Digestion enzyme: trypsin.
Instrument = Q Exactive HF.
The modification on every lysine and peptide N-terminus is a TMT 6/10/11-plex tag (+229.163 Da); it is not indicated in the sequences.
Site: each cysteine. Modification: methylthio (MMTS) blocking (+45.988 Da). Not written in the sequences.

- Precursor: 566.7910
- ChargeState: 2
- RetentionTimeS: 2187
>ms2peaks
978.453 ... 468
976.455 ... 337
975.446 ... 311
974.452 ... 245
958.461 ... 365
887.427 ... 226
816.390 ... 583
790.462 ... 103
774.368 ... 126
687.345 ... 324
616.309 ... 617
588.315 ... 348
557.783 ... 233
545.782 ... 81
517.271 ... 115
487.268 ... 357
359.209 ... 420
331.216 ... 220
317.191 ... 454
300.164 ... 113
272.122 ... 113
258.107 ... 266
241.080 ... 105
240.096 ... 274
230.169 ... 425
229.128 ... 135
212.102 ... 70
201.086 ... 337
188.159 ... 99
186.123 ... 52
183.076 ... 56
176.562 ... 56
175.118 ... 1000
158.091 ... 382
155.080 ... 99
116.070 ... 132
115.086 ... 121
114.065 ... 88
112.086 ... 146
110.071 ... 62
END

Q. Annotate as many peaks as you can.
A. 175.118 = y1 +R, 317.191 = y3 +AA, 517.271 = y5 +AE, 774.368 = y7 +QE, 359.209 = b1 +E, 487.268 = b2 +Q, 616.309 = b3 +E, 687.345 = b4 +A, 816.390 = b5 +E, 887.427 = b6 +A, 958.461 = b7 +A, 158.091 = y1-17, 229.128 = y2-17, 300.164 = y3-17, 331.216 = a1, 588.315 = a3, 557.783 = prec-18^2, 183.076 = int EA-18, 201.086 = int EA, 240.096 = int QE-18, 258.107 = int QE, 272.122 = int AEA, 112.086 = Imm-R-17, 230.169 = whole tag

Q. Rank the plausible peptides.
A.
1. EQEAEAAR	firm, 99%

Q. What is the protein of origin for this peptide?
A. RAB6-interacting golgin (Gorab, B1H222, Rattus norvegicus), residues 295 to 302.

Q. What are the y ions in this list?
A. y1, y3, y5 and y7.